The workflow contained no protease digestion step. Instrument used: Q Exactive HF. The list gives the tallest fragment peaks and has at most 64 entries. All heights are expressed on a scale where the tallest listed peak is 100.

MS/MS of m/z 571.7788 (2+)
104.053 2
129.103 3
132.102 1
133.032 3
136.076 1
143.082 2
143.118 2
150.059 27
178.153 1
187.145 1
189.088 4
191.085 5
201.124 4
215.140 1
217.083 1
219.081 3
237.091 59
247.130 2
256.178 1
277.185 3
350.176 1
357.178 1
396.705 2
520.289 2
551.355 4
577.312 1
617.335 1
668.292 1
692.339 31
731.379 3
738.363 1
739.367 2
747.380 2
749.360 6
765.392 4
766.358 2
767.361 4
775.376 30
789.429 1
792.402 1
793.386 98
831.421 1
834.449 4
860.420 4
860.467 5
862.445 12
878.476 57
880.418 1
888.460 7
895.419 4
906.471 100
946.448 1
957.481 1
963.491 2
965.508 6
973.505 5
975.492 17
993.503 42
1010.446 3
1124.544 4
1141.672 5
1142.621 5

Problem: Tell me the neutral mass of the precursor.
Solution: 1141.543 Da, from (m/z − 1.00728) × 2.

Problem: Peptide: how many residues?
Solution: Peptide length = 10 residues.

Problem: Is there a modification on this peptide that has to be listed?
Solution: No.

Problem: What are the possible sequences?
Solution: VRYTGDTISM, 0.99

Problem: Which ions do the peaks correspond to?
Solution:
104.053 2 immonium M
129.103 3 n/a
132.102 1 n/a
133.032 3 n/a
136.076 1 immonium Y
143.082 2 n/a
143.118 2 n/a
150.059 27 y1
178.153 1 n/a
187.145 1 internal-TI-CO
189.088 4 internal-DT-CO
191.085 5 n/a
201.124 4 internal-IS
215.140 1 internal-TI
217.083 1 internal-DT
219.081 3 y2-H2O
237.091 59 y2
247.130 2 n/a
256.178 1 b2
277.185 3 n/a
350.176 1 y3
357.178 1 n/a
396.705 2 n/a
520.289 2 b4
551.355 4 n/a
577.312 1 b5
617.335 1 n/a
668.292 1 n/a
692.339 31 b6
731.379 3 n/a
738.363 1 n/a
739.367 2 n/a
747.380 2 n/a
749.360 6 n/a
765.392 4 a7
766.358 2 n/a
767.361 4 n/a
775.376 30 b7-H2O
789.429 1 n/a
792.402 1 n/a
793.386 98 b7
831.421 1 n/a
834.449 4 n/a
860.420 4 n/a
860.467 5 n/a
862.445 12 n/a
878.476 57 a8
880.418 1 n/a
888.460 7 b8-H2O
895.419 4 n/a
906.471 100 b8
946.448 1 n/a
957.481 1 n/a
963.491 2 n/a
965.508 6 a9
973.505 5 n/a
975.492 17 b9-H2O
993.503 42 b9
1010.446 3 n/a
1124.544 4 n/a
1141.672 5 n/a
1142.621 5 n/a
Probably co-isolated: AVIENPEMLK, 2+, precursor 572.31. Ions: 617.34: y5, 731.38: y6, 860.42: y7, 973.51: y8